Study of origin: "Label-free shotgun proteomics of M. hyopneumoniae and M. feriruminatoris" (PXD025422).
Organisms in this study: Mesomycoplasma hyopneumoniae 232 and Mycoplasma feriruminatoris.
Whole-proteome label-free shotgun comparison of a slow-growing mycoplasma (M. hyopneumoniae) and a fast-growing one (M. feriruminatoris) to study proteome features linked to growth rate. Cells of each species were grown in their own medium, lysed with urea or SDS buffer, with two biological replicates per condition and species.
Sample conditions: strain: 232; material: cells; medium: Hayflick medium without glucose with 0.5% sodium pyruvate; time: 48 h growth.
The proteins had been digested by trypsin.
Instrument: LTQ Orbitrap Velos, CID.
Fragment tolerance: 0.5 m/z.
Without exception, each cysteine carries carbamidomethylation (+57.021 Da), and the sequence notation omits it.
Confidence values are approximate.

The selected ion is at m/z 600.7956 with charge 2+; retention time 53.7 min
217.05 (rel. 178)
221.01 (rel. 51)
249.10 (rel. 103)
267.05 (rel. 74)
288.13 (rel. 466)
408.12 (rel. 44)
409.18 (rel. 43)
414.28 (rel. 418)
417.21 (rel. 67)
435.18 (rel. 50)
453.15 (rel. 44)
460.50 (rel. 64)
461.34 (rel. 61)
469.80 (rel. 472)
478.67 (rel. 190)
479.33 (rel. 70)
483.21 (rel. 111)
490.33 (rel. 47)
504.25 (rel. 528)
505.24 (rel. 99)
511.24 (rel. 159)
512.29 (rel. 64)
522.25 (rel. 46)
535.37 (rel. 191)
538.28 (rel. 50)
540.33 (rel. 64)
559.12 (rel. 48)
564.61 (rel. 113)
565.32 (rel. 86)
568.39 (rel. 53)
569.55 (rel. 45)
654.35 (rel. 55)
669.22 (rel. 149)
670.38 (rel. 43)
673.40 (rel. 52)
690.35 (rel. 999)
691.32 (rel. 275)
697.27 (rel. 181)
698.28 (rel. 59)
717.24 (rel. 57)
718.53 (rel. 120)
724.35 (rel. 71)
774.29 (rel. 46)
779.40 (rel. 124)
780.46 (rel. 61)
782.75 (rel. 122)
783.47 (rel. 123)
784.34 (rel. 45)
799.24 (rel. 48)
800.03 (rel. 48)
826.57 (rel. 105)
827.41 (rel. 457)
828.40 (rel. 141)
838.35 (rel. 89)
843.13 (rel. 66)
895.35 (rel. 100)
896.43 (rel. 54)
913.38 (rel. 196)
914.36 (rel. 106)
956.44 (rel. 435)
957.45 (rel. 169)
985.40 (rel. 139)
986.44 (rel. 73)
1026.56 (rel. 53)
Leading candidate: MIEHWSEIR
Match confidence: very high
Modified residues: none
Formula: C53H81N15O15S
Monoisotopic mass: 1199.5757 Da
Explained intensity: 70%
Cleavages seen: 8 of 8
Protein: ECF transporter S component (mhp542, Q600B4)
Protein positions: 173-181
Species: Mesomycoplasma hyopneumoniae
Fragment matches: [(217.05, "a2"), (288.13, "y2"), (414.28, "y6 2+"), (417.21, "y3"), (469.80, "y7-H2O 2+"), (478.67, "y7 2+"), (483.21, "a4"), (504.25, "y4"), (505.24, "y4 isotope"), (511.24, "b4"), (512.29, "b4 isotope"), (535.37, "y8 2+"), (673.40, "y5-NH3"), (690.35, "y5"), (691.32, "y5 isotope"), (697.27, "b5"), (698.28, "b5 isotope"), (784.34, "b6"), (827.41, "y6"), (828.40, "y6 isotope"), (895.35, "b7-H2O"), (896.43, "b7-H2O isotope"), (913.38, "b7"), (914.36, "b7 isotope"), (956.44, "y7"), (957.45, "y7 isotope"), (1026.56, "b8")]